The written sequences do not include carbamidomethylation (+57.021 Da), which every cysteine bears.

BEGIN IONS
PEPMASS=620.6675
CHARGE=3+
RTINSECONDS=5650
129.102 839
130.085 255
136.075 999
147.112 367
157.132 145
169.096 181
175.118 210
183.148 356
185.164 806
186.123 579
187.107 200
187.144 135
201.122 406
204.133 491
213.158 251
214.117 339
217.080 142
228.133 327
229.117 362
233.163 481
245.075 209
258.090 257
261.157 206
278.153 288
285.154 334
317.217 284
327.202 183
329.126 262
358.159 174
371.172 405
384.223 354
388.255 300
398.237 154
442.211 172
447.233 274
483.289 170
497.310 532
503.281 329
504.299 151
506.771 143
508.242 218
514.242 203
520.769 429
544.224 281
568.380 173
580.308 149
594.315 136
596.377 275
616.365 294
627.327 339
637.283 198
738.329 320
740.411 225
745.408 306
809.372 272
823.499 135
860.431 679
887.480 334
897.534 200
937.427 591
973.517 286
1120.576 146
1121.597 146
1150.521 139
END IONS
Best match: GKAPCIIFIDELDALGK
Posterior probability: 99%
Could also be: nothing close
Elemental formula: C84H138N20O25S; Cleavages seen: 13 of 16; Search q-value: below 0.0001; From protein: ATP-dependent zinc metalloprotease FtsH (ftsH, A0A0K2GHB2); Location: 248-264; Neutral mass: 1858.981 Da; Order not shown by the fragments: G1-K2, A3-C5
Ions assigned: 129.102 (y_1-H2O), 130.085 (y_1-NH3), 147.112 (y_1), 169.096 (b_2-NH3), 186.123 (b_2), 187.107 (y_2-NH3), 204.133 (y_2), 317.217 (y_3), 329.126 (internal APC), 358.159 (internal IDE), 371.172 (internal PCI), 388.255 (y_4), 442.211 (internal APCI), 503.281 (y_5), 514.242 (b_5), 616.365 (y_6), 627.327 (b_6), 740.411 (b_7), 745.408 (y_7), 860.431 (y_8), 887.480 (b_8), 973.517 (y_9), 1120.576 (y_10)
Another precursor seems to contribute: IVGGVAVINVGAATETEMK (3+, m/z 620.33): 213.158 (b_2), 278.153 (y_2), 327.202 (b_4), 497.310 (b_6), 508.242 (y_4), 596.377 (b_7), 637.283 (y_5), 738.329 (y_6), 809.372 (y_7), 823.499 (b_9), 937.427 (y_9)

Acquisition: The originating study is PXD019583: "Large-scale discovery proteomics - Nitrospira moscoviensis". This one is from Nitrospira moscoviensis. Recorded for this sample: run type: fraction series; strain: M-1; genome: NZ_CP011801.1; material: cells; medium: NOB mineral salts medium with nitrite; setting: membrane bioreactor, steady state; extract: soluble protein fraction, high pH reversed-phase fractionated; fraction: high pH fraction 6. The digest was prepared with trypsin. Run on Q Exactive.